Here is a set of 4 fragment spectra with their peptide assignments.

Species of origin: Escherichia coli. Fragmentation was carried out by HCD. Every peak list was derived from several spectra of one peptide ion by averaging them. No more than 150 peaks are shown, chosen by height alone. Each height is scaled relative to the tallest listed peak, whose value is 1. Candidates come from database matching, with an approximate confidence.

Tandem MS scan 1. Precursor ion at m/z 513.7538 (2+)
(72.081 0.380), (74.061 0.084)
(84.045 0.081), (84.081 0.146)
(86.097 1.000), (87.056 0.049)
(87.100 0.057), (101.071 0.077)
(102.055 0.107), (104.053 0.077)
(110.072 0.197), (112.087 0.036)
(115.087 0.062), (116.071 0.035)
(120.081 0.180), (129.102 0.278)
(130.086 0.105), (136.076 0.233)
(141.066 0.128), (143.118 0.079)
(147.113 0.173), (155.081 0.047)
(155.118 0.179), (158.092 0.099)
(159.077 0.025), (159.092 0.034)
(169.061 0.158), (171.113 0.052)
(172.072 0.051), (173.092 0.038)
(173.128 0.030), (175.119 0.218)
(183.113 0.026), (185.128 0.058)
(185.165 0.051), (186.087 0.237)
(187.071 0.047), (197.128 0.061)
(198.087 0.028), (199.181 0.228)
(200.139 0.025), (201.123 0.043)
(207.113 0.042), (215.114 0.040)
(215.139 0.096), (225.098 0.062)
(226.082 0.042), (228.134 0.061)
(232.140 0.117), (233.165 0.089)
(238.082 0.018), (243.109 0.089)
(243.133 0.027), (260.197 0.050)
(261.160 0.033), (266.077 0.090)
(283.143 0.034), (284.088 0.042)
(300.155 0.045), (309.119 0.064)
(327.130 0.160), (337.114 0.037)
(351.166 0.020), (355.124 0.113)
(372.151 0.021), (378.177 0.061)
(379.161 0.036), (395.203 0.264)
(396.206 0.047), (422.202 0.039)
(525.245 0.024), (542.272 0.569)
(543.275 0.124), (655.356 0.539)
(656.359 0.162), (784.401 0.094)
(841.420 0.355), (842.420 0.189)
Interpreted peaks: 175.12 y1, 232.14 y2, 395.20 y3, 542.27 y4, 655.36 y5, 784.40 y6, 841.42 y7, 186.09 b2, 243.11 b3, 372.15 b4, 378.18 y3-NH3, 525.25 y4-NH3, 169.06 b2-NH3, 225.10 b3-H2O, 226.08 b3-NH3, 355.12 b4-NH3, 158.09 a2, 215.11 a3, 159.08 internal GE-CO, 172.07 internal NG, 187.07 internal GE, 215.14 internal EL-CO, 233.17 internal LF-CO, 243.13 internal EL, 261.16 internal LF, 300.16 internal GEL, 84.05 E-H2O immonium, 86.10 L/I immonium, 87.06 N immonium, 102.06 E immonium, 112.09 R-NH3 immonium, 120.08 F immonium, 136.08 Y immonium, 87.10 L/I immonium isotope, 396.21 y3 isotope, 543.28 y4 isotope, 656.36 y5 isotope, 842.42 y7 isotope
Top hit: ANGELFYGR
Match confidence: 99%
Other possibilities: none
Formula: C46H67N13O14 | Intensity explained: 63%

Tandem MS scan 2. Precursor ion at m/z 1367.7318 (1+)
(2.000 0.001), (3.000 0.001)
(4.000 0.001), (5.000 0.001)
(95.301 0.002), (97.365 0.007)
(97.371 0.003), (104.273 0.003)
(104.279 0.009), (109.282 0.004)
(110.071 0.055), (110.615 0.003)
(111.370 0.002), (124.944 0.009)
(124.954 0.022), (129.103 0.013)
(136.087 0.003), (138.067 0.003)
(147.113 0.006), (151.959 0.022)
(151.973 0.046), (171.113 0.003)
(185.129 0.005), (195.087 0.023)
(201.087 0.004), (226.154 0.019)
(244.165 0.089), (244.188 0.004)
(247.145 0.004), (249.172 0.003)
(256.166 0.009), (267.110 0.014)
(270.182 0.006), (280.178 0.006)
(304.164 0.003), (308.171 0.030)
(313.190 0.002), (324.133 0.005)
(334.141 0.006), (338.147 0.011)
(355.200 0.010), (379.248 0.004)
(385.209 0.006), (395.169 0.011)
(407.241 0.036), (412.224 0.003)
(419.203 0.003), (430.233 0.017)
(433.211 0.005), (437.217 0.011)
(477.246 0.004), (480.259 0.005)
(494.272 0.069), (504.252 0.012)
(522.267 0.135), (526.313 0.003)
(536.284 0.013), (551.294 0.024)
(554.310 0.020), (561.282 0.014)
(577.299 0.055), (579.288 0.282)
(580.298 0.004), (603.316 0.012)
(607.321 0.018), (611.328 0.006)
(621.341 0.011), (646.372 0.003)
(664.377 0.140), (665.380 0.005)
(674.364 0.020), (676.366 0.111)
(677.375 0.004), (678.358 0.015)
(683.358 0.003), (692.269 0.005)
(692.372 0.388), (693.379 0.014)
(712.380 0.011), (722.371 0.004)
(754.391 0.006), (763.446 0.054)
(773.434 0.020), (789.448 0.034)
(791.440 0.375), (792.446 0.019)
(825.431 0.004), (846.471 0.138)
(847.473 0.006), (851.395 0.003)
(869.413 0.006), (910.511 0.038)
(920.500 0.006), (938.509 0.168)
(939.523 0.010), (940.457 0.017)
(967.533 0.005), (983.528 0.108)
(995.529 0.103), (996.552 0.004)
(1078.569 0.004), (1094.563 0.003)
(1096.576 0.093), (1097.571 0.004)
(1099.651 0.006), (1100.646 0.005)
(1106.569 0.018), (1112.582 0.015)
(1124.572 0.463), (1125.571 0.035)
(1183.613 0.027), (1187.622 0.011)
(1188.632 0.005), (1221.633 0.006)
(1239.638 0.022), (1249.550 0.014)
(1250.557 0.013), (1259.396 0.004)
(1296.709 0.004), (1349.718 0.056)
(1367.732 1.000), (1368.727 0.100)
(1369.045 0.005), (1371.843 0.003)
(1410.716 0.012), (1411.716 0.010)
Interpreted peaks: 147.11 y1, 244.17 y2, 430.23 y4, 577.30 y5, 676.37 y6, 789.45 y7, 846.47 y8, 983.53 y9, 1112.58 y10, 1183.61 y11, 185.13 b2, 256.17 b3, 385.21 b4, 522.27 b5, 579.29 b6, 692.37 b7, 791.44 b8, 938.51 b9, 995.53 b10, 1124.57 b11, 1221.63 b12, 129.10 y1-H2O, 226.15 y2-H2O, 355.20 y3-H2O, 412.22 y4-H2O, 1094.56 y10-H2O, 561.28 b6-H2O, 674.36 b7-H2O, 773.43 b8-H2O, 920.50 b9-H2O, 1106.57 b11-H2O, 494.27 a5, 551.29 a6, 664.38 a7, 763.45 a8, 910.51 a9, 967.53 a10, 1096.58 a11, 1349.72 p-H2O, 1367.73 p, 171.11 internal GI, 195.09 internal HG, 201.09 internal AE, 247.15 internal VF, 267.11 internal EH, 270.18 internal GIV, 304.16 internal VFG, 308.17 internal HGI, 324.13 internal EHG, 334.14 internal FGE, 338.15 internal AEH, 395.17 internal AEHG, 407.24 internal HGIV, 433.21 internal VFGE, 437.22 internal EHGI, 110.07 H immonium, 580.30 b6 isotope, 665.38 a7 isotope, 677.38 y6 isotope, 693.38 b7 isotope, 792.45 b8 isotope, 847.47 y8 isotope, 939.52 b9 isotope, 1097.57 a11 isotope, 1125.57 b11 isotope, 1368.73 p isotope
Top hit: ALAEHGIVFGEPK
Match confidence: 99%
Other possibilities: none
Formula: C63H98N16O18 | Intensity explained: 91%

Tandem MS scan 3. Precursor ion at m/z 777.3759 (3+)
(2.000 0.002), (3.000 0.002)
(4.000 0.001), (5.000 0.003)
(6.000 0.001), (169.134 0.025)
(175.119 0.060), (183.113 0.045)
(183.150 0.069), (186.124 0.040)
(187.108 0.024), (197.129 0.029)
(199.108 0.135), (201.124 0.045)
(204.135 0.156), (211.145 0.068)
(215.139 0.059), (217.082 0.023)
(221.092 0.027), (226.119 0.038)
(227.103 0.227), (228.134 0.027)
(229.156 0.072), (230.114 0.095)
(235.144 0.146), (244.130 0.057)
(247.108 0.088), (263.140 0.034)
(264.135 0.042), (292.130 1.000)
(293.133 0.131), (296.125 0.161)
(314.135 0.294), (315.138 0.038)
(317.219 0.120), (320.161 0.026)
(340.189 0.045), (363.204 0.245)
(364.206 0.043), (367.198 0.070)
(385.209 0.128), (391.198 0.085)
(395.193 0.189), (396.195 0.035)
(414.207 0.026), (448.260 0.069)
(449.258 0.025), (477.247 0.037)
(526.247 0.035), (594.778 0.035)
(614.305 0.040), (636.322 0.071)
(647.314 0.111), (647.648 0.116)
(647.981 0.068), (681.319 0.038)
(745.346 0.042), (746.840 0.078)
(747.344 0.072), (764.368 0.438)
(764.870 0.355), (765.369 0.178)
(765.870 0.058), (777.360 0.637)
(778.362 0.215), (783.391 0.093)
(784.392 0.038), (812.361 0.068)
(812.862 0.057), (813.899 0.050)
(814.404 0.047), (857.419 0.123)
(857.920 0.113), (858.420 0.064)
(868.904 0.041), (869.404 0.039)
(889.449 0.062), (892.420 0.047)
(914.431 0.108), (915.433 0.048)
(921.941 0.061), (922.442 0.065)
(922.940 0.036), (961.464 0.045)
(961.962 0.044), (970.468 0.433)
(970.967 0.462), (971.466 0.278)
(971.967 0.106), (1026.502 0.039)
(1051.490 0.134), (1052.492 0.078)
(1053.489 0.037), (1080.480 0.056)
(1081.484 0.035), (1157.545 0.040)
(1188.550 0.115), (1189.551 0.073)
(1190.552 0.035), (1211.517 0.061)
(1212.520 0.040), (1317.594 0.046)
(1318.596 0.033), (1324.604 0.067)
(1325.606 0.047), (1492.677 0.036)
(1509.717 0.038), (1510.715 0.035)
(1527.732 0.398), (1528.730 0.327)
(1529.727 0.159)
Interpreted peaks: 204.14 y2, 317.22 y3, 448.26 y4, 636.32 y6, 783.39 y7, 914.43 y8, 1051.49 y9, 526.25 y9++, 1188.55 y10, 594.78 y10++, 1317.59 y11, 1527.73 y13, 764.37 y13++, 813.90 y14++, 857.42 y15++, 921.94 y16++, 970.47 y17++, 292.13 b3, 391.20 b4, 186.12 y2-H2O, 187.11 y2-NH3, 1509.72 y13-H2O, 961.46 y17-H2O++, 264.14 a3, 363.20 a4, 169.13 internal VP-CO, 183.15 internal PL-CO, 197.13 internal VP, 199.11 internal PE-CO, 211.15 internal PL, 217.08 internal ES, 221.09 internal GY, 227.10 internal PE, 235.14 internal YV-CO, 263.14 internal YV, 296.13 internal PES-H2O, 314.14 internal PES, 320.16 internal GYV, 340.19 internal PLE, 477.25 internal PLEH, 614.31 internal PLEHH, 745.35 internal PLEHHM, 293.13 b3 isotope, 315.14 internal PES isotope, 364.21 a4 isotope, 449.26 y4 isotope, 764.87 y13++ isotope, 765.37 y13++ 2nd isotope, 765.87 y13++ 3rd isotope, 784.39 y7 isotope, 814.40 y14++ isotope, 857.92 y15++ isotope, 858.42 y15++ 2nd isotope, 915.43 y8 isotope, 922.44 y16++ isotope, 922.94 y16++ 2nd isotope, 961.96 y17-H2O++ isotope, 970.97 y17++ isotope, 971.47 y17++ 2nd isotope, 971.97 y17++ 3rd isotope, 1052.49 y9 isotope, 1053.49 y9 2nd isotope, 1189.55 y10 isotope, 1190.55 y10 2nd isotope, 1318.60 y11 isotope, 1510.72 y13-H2O isotope, 1528.73 y13 isotope, 1529.73 y13 2nd isotope
Top hit: AGYVPESVPLEHHMFGMMLGK
Match confidence: 99%
Other possibilities: none
Formula: C105H160N26O28S3 | Intensity explained: 73%

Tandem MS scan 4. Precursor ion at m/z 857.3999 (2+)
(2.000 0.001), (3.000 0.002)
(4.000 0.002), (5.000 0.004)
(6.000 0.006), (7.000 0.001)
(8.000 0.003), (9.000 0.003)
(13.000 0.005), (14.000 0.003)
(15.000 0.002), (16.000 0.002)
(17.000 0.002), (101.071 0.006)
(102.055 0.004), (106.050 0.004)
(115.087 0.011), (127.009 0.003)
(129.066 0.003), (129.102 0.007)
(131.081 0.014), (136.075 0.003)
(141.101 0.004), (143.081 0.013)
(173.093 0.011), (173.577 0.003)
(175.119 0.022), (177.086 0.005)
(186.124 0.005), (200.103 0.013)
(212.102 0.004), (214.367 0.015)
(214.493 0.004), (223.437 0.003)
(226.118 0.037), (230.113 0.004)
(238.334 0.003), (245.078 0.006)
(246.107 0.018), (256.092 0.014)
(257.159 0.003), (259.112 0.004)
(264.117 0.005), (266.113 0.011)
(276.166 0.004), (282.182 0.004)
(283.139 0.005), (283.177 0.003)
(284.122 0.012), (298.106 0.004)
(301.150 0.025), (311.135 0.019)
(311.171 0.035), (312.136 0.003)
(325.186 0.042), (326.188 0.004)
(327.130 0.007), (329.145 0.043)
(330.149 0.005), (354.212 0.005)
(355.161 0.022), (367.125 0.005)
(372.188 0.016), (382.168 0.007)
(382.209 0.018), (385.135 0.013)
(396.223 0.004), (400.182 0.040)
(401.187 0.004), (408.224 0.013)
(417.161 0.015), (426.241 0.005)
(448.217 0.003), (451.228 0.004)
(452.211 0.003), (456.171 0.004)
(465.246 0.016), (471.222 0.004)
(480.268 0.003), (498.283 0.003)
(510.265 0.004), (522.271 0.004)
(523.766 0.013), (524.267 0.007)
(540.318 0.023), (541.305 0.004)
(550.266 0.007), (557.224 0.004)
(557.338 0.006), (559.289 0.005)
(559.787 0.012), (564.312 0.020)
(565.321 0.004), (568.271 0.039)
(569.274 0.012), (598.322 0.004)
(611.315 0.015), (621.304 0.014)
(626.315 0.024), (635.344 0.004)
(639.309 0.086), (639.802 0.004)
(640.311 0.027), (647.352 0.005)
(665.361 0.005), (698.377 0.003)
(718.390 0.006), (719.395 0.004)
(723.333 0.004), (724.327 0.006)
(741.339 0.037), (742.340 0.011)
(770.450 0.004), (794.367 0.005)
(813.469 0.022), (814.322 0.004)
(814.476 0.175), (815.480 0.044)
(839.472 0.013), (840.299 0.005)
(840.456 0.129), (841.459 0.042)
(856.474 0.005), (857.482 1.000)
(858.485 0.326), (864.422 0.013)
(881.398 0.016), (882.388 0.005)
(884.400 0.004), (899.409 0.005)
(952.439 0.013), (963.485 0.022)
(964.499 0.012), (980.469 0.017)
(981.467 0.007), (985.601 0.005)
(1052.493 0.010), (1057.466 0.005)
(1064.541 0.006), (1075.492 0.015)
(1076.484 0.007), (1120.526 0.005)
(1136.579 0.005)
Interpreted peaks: 106.05 y1, 177.09 y2, 264.12 y3, 1075.49 y11, 143.08 b2, 200.10 b3, 329.15 b4, 400.18 b5, 568.27 b7, 639.31 b8, 864.42 b10, 963.49 b11, 1064.54 b12, 246.11 y3-H2O, 311.14 b4-H2O, 382.17 b5-H2O, 550.27 b7-H2O, 621.30 b8-H2O, 115.09 a2, 301.15 a4, 372.19 a5, 611.32 a8, 212.10 internal ASA-H2O, 230.11 internal ASA, 311.17 internal APAA, 325.19 internal PQV, 355.16 internal GEAP, 396.22 internal APQV, 417.16 internal TAED, 426.24 internal PQVT, 465.25 internal PAAPQ, 564.31 internal PAAPQV, 626.32 internal PQVTAE, 101.07 Q immonium, 102.06 E immonium, 312.14 b4-H2O isotope, 326.19 internal PQV isotope, 330.15 b4 isotope, 401.19 b5 isotope, 565.32 internal PAAPQV isotope, 569.27 b7 isotope, 640.31 b8 isotope, 964.50 b11 isotope, 1076.48 y11 isotope
Top hit: AAGEAPAAPQVTAEDASAS
Match confidence: 99%
Other possibilities: none
Formula: C70H112N20O30 | Intensity explained: 23%